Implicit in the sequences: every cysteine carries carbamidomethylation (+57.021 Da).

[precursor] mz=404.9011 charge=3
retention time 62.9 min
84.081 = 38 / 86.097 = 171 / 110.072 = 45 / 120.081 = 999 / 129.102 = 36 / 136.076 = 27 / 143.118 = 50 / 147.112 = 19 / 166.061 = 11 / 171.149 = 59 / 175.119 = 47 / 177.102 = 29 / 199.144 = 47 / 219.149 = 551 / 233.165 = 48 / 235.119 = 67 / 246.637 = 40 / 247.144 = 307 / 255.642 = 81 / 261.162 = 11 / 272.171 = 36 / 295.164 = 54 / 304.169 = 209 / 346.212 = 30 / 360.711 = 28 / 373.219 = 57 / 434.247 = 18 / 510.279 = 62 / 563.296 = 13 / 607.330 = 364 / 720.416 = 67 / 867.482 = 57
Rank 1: FVVFLPHTPR
Probability correct: 99%
Theoretical neutral mass: 1211.6815 Da
Mass error: -0.0 ppm
Intensity explained: 94%
Bonds covered: 8 of 9
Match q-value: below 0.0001
Fragment annotation:
| m/z | ion |
|---|---|
| 86.097 | imm L/I |
| 110.072 | imm H |
| 120.081 | imm F |
| 171.149 | internal VV-CO |
| 175.119 | y1 |
| 199.144 | internal VV |
| 219.149 | a2 |
| 233.165 | internal FL-CO |
| 235.119 | internal PH |
| 246.637 | y4-H2O 2+ |
| 247.144 | b2 |
| 255.642 | y4 2+ |
| 261.162 | internal FL |
| 272.171 | y2 |
| 295.164 | y5-H2O 2+ |
| 304.169 | y5 2+ |
| 346.212 | b3 |
| 360.711 | y6 2+ |
| 373.219 | y3 |
| 434.247 | y7 2+ |
| 510.279 | y4 |
| 607.330 | y5 |
| 720.416 | y6 |
| 867.482 | y7 |

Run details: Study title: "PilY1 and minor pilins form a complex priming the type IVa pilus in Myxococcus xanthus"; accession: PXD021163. In terms of species, the sample is from Myxococcus xanthus DK 1622. The digesting enzyme was trypsin. The peptides were measured on Q Exactive.